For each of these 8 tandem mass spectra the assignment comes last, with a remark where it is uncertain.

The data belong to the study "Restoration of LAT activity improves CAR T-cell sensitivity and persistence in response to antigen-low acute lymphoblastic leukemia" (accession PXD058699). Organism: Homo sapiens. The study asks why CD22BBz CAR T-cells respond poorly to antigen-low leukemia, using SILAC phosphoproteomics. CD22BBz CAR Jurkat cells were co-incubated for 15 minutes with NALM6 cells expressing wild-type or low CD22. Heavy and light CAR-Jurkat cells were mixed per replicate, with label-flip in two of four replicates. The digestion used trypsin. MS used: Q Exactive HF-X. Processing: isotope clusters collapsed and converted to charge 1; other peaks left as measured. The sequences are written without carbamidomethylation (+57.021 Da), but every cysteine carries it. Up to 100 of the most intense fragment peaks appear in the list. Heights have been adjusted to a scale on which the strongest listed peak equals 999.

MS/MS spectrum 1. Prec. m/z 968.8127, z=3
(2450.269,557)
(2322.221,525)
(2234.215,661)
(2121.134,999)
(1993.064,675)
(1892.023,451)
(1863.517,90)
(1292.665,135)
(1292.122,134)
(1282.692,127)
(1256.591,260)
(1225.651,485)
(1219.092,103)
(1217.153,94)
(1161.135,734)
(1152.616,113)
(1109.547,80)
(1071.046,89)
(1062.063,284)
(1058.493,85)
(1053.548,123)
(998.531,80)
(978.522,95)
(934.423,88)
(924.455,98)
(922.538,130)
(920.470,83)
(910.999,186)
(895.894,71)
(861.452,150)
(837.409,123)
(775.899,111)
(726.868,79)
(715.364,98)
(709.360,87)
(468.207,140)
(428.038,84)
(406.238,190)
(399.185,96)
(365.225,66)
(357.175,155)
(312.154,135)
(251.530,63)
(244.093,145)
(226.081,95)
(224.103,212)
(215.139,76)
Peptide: SS(+79.97)SLESLQTAVAEVTLNGDIPFHRPR - 55% / SSS(+79.97)LESLQTAVAEVTLNGDIPFHRPR - 20% / S(+79.97)SSLESLQTAVAEVTLNGDIPFHRPR - 15%
Protein: Partitioning defective 3 homolog (PARD3, Q8TEW0)
Fragment ions under the best match: 922.538 [y7]; 861.452 [y15^2]; 910.999 [y16^2]; 1892.023 [y17]; 1993.064 [y18]; 2121.134 [y19]; 2234.215 [y20]; 1161.135 [y21^2]; 2450.269 [y22]; 1225.651 [y22^2]; 1152.616 [y21-17^2]; 1217.153 [y22-17^2]; 244.093 [b3-98]; 357.175 [b4-98]; 215.139 [internal TL]

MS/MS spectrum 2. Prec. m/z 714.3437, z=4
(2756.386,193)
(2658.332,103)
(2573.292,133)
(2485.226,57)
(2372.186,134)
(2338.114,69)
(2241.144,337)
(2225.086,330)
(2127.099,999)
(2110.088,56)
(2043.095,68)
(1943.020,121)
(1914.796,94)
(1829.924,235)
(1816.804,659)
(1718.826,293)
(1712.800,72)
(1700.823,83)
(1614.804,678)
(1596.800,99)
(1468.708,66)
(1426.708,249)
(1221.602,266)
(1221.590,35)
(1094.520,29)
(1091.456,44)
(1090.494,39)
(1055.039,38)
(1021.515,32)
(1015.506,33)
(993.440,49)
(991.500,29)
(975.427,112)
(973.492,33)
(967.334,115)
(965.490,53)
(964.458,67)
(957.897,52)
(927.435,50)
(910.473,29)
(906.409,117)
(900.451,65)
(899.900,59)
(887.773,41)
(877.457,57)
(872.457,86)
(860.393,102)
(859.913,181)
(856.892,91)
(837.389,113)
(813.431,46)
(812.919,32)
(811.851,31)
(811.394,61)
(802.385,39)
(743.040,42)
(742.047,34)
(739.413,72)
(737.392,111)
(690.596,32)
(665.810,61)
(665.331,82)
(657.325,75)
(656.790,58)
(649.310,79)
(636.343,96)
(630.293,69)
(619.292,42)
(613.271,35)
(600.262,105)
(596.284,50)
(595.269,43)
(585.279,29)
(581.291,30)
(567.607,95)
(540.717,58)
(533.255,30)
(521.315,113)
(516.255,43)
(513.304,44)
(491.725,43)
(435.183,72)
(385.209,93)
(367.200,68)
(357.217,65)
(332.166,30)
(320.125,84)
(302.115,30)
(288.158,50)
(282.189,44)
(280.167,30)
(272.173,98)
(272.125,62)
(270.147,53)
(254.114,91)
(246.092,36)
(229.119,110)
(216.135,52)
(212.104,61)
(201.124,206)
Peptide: PSSLMNPSLSKPNIS(+79.97)PSHSRPPGGSDK - 90%
Chemical formula: C117H193N36O43PS; Explained intensity: 42%; Bond coverage: 10 of 26; Protein: Mediator of RNA polymerase II transcription subunit 1 (MED1, Q15648)
Fragment ions: 657.325 [y7]; 813.431 [y8]; 900.451 [y9]; 1221.602 [y12]; 1712.800 [y16]; 856.892 [y16^2]; 964.458 [y18^2]; 2225.086 [y21]; 272.125 [b3]; 385.209 [b4]; 516.255 [b5]; 630.293 [b6]; 1614.804 [y16-98]; 1829.924 [y18-98]; 1943.020 [y19-98]; 2127.099 [y21-98]; 2241.144 [y22-98]; 2372.186 [y23-98]; 254.114 [b3-18]; 367.200 [b4-18]; 613.271 [b6-17]; 357.217 [a4]; 212.104 [internal PGG]; 270.147 [internal SSL-18]; 288.158 [internal SSL]; 332.166 [internal SLM]; 513.304 [internal PSLSK]

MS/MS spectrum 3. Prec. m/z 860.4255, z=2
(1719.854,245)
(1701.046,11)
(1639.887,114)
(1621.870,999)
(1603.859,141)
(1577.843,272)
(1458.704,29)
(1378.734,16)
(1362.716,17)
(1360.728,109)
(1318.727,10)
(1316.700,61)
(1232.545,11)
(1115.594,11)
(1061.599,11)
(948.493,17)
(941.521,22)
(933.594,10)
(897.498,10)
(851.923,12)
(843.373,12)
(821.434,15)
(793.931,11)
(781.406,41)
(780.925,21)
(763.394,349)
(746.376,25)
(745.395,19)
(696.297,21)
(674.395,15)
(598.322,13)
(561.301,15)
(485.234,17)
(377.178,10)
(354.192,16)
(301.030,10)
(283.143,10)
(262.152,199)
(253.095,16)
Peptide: PGQLERPTS(+79.97)LALDSR - 60% / PGQLERPT(+79.97)SLALDSR - 30%
Protein: Unconventional myosin-IXb (MYO9B, Q13459)
Fragment ions under the best match: 262.152 [y2]; 377.178 [y3]; 561.301 [y5]; 283.143 [b3]; 1458.704 [b13]; 948.493 [b9-98]; 1360.728 [b13-98]; 851.923 [precursor-17^2]; 1719.854 [precursor]

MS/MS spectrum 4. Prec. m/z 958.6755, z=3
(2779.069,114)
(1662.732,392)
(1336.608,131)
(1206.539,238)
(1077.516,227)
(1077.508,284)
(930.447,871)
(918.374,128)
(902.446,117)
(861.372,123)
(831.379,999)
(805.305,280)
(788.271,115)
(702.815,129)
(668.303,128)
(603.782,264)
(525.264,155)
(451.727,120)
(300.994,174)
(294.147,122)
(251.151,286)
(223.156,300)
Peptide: HIVNHDDVFEES(+79.97)EELS(+79.97)S(+79.97)DEEM(+15.99)K - 85% / something else - 15%
Chemical formula: C109H167N28O55P3S; Explained intensity: 72%; Bond coverage: 7 of 21; Protein: Erbin (ERBIN, Q96RT1)
Fragment ions: 294.147 [y2]; 251.151 [b2]; 831.379 [b7]; 930.447 [b8]; 1077.508 [b9]; 1206.539 [b10]; 603.782 [b10^2]; 668.303 [b11^2]; 702.815 [b12-98^2]; 1662.732 [b14-98]; 223.156 [a2]; 902.446 [a8]

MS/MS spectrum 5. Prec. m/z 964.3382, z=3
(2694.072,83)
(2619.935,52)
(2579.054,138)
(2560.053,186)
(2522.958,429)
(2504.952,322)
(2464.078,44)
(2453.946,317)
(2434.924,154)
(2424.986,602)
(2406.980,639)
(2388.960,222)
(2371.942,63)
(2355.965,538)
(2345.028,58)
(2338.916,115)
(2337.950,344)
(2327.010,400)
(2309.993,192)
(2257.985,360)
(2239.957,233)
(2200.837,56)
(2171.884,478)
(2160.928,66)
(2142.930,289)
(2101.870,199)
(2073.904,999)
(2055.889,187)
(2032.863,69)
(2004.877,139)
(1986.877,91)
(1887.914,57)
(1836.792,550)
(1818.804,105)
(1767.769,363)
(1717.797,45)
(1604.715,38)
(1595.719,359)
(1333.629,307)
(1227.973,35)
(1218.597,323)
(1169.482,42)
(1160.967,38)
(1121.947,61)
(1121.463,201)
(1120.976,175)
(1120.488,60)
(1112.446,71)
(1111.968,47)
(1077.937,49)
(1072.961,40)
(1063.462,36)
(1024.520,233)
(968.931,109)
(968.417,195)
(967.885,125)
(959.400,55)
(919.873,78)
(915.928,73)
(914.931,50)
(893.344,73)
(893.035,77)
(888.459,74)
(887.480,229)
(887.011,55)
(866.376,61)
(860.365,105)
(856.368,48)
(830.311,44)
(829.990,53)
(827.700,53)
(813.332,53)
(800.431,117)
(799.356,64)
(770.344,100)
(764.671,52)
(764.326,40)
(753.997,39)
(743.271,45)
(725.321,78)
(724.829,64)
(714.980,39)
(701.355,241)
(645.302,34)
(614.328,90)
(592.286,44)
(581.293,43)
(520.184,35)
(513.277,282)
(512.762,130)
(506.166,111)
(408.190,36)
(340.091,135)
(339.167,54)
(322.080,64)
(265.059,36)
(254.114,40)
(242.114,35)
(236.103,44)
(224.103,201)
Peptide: ATS(+79.97)PSS(+79.97)S(+79.97)VS(+79.97)GDFDDGHHSVSTPGPSR - 45% / AT(+79.97)SPS(+79.97)S(+79.97)SVS(+79.97)GDFDDGHHSVSTPGPSR - 25% / AT(+79.97)SPS(+79.97)SS(+79.97)VS(+79.97)GDFDDGHHSVSTPGPSR - 15% / AT(+79.97)SPSS(+79.97)S(+79.97)VS(+79.97)GDFDDGHHSVSTPGPSR - 5%
Protein: Protein polybromo-1 (PBRM1, Q86U86)
Fragment ions under the best match: 513.277 [y5]; 614.328 [y6]; 701.355 [y7]; 800.431 [y8]; 1024.520 [y10]; 512.762 [y10^2]; 581.293 [y11^2]; 1218.597 [y12]; 1333.629 [y13]; 724.829 [y14^2]; 1595.719 [y15]; 1767.769 [y17]; 967.885 [y18^2]; 2200.837 [y20]; 340.091 [b3]; 1836.792 [y18-98]; 2453.946 [y23-98]; 242.114 [b3-98]; 322.080 [b3-18]; 339.167 [b4-98]; 506.166 [b5-18]

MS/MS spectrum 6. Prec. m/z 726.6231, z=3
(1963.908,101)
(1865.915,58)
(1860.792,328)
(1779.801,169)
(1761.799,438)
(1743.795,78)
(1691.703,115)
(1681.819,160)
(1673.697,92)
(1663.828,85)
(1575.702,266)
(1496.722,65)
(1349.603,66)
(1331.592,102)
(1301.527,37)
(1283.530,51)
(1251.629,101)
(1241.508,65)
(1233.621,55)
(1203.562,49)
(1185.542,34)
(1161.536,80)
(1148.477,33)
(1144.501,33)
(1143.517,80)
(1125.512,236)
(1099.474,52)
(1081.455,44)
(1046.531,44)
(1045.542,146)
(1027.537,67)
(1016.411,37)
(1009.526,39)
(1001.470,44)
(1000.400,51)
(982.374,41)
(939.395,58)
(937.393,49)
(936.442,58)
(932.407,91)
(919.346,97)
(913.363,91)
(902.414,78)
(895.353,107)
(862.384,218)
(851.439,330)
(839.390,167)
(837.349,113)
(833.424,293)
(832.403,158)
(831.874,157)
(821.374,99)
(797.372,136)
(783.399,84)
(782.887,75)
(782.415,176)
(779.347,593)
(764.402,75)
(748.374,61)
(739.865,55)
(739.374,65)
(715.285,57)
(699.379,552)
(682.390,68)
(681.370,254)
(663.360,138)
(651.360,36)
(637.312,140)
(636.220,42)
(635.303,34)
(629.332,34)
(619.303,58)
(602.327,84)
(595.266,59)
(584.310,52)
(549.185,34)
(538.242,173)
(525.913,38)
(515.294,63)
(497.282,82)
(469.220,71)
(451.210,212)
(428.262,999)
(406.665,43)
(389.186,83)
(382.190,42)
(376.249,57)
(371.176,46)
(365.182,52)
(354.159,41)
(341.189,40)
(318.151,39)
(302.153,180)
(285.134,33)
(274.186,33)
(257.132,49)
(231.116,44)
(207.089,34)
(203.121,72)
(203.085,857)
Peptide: AMVSPFHS(+79.97)PPS(+79.97)T(+79.97)PSSPGVR - 35% / AMVSPFHS(+79.97)PPS(+79.97)TPSS(+79.97)PGVR - 30% / AMVSPFHS(+79.97)PPS(+79.97)TPS(+79.97)SPGVR - 10% / AMVSPFHS(+79.97)PPST(+79.97)PSS(+79.97)PGVR - 10%
Protein: CapZ-interacting protein (RCSD1, Q6JBY9)
Fragment ions under the best match: 274.186 [y2]; 428.262 [y4]; 515.294 [y5]; 602.327 [y6]; 699.379 [y7]; 1241.508 [y11]; 203.085 [b2]; 302.153 [b3]; 389.186 [b4]; 497.282 [y5-18]; 584.310 [y6-18]; 681.370 [y7-18]; 341.189 [y7-18^2]; 782.415 [y8-98]; 862.384 [y8-18]; 1143.517 [y11-98]; 1691.703 [y15-98]; 939.395 [y17-98^2]; 371.176 [b4-18]; 839.390 [b8-98]; 919.346 [b8-18]; 936.442 [b9-98]; 1016.411 [b9-18]; 318.151 [internal MVS]; 382.190 [internal PFH]; 469.220 [internal SPFH]; 549.185 [internal PFHS(+79.97)]

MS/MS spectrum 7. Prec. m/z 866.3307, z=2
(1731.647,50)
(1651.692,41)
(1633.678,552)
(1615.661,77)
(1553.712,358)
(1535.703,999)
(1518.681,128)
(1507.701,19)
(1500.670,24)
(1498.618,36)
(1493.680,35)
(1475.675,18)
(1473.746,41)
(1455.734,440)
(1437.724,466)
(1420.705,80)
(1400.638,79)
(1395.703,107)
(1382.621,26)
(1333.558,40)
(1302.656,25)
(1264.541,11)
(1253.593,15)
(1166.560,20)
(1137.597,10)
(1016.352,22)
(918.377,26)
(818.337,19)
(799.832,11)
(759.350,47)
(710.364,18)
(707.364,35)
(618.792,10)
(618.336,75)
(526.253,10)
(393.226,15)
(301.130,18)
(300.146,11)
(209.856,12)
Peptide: YHS(+79.97)RS(+79.97)RS(+79.97)PQAFR - 85% / something else - 15%
Chemical formula: C64H101N24O27P3; Explained intensity: 6%; Bond coverage: 4 of 11; Protein: E3 ubiquitin-protein ligase RBBP6 (RBBP6, Q7Z6E9)
Fragment ions: 393.226 [y3]; 618.336 [y5]; 1264.541 [y9]; 301.130 [b2]; 1166.560 [y9-98]; 1333.558 [y10-98]; 526.253 [b4-98]; 1016.352 [b7-98]; 1731.647 [precursor]

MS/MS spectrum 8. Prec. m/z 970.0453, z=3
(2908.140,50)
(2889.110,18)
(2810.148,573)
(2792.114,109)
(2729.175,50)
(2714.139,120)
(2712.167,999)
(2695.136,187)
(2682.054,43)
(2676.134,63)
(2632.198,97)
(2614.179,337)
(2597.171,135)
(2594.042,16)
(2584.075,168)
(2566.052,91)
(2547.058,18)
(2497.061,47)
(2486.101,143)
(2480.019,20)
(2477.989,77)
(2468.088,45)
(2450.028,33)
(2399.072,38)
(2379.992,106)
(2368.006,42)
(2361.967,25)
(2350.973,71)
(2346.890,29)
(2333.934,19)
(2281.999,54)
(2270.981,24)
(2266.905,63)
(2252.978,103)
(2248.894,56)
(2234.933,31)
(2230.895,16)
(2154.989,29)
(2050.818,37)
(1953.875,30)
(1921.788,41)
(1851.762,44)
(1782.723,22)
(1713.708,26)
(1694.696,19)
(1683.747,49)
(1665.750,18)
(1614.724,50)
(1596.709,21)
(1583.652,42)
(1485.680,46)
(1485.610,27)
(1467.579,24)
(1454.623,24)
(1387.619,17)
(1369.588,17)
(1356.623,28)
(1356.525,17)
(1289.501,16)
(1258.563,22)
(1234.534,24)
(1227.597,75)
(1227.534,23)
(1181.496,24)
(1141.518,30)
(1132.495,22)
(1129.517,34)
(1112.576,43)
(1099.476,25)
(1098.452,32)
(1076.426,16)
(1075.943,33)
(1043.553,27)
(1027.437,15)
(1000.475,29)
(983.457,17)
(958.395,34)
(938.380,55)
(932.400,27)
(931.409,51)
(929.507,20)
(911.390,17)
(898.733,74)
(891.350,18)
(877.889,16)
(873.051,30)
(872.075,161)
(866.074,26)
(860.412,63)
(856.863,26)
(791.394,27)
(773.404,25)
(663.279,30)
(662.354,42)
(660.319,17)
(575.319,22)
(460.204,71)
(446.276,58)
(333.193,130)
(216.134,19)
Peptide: KSEDSLLRNS(+79.97)DEEES(+79.97)AS(+79.97)ESELWK - 98%
Chemical formula: C110H177N30O56P3; Explained intensity: 17%; Bond coverage: 15 of 22; Protein: Protein FRA10AC1 (FRA10AC1, Q70Z53)
Fragment ions: 333.193 [y2]; 446.276 [y3]; 575.319 [y4]; 662.354 [y5]; 791.394 [y6]; 958.395 [y7]; 216.134 [b2]; 460.204 [b4]; 660.319 [b6]; 773.404 [b7]; 929.507 [b8]; 1043.553 [b9]; 1454.623 [b12]; 1583.652 [b13]; 856.863 [b14^2]; 860.412 [y7-98]; 1098.452 [y9-98]; 1356.525 [y11-98]; 2350.973 [y19-98]; 2682.054 [y22-98]; 1112.576 [b10-98]; 1227.597 [b11-98]; 1485.680 [b13-98]; 1614.724 [b14-98]; 1694.696 [b14-18]; 2908.140 [precursor]